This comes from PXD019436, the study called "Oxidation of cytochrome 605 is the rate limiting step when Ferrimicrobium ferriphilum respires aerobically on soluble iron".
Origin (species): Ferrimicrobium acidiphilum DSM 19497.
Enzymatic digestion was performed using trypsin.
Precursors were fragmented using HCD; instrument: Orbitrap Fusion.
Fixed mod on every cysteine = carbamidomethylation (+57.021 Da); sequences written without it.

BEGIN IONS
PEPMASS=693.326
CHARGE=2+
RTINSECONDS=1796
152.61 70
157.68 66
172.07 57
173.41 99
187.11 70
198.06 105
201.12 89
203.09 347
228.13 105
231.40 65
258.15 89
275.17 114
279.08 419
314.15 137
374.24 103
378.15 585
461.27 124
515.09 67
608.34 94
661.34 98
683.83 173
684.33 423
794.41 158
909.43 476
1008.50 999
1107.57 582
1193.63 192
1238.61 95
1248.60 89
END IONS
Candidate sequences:
#1 M(ox)MVVDADFSVQK | likely, 75%
#2 MM(ox)VVDADFSVQK | unlikely, 20%
The doubt is over which residue is modified.
Source protein: Periplasmic binding protein domain-containing protein (FEAC_28220, A0A0D8FQN3)
Measured neutral mass: 1384.637 Da
Ions assigned (first sequence): 1008.50 is y9, 378.15 is b3, 1107.57 is y10, 909.43 is y8, 279.08 is b2, 794.41 is y7, 314.15 is b3-CH4SO, 461.27 is y4, 275.17 is y2, 228.13 is VQ internal, 374.24 is y3, 1238.61 is y11, 608.34 is y5, 258.15 is y2-NH3